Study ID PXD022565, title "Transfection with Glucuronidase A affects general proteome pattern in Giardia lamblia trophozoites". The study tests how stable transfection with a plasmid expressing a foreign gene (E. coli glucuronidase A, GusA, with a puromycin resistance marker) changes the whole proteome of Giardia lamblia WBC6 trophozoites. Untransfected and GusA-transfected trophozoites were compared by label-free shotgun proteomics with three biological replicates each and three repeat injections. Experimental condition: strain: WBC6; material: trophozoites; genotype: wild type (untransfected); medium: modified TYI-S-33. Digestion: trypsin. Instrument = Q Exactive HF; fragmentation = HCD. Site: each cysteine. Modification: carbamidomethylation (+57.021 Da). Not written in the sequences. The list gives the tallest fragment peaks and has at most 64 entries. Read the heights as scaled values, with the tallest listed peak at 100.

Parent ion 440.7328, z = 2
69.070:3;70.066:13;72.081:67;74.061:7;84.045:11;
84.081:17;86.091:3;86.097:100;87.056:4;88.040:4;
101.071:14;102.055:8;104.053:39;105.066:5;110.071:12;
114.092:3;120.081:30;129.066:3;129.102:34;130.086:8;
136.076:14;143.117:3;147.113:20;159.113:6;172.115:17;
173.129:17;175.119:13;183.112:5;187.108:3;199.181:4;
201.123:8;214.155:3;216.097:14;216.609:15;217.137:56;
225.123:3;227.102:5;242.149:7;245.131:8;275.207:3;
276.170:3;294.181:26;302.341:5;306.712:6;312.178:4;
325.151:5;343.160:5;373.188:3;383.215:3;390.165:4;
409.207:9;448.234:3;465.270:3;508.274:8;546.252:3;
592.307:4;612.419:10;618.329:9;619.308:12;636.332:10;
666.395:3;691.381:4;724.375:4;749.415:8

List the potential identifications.
MLQVDFK (near certain)

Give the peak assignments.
{"86.097": "immonium L/I", "72.081": "immonium V", "217.137": "a2", "104.053": "immonium M", "129.102": "y1-H2O", "120.081": "immonium F", "294.181": "y2", "147.113": "y1", "84.081": "immonium K-NH3", "101.071": "immonium Q", "619.308": "y5-NH3", "84.045": "immonium Q-NH3", "636.332": "y5", "618.329": "y5-H2O", "409.207": "y3", "749.415": "y6", "130.086": "y1-NH3", "508.274": "y4", "245.131": "b2", "242.149": "int LQ", "343.160": "int QVD", "88.040": "immonium D", "373.188": "b3", "276.170": "y2-H2O", "214.155": "int LQ-CO"}

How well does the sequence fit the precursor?
m/z calculated: 440.7335. Resulting error: -1.6 ppm.

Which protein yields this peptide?
non-specific serine/threonine protein kinase (QR46_3555, A0A132NQZ6), residues 256 to 262.

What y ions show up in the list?
y1, y2, y3, y4, y5 and y6.

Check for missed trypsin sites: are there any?
Missed sites: 0.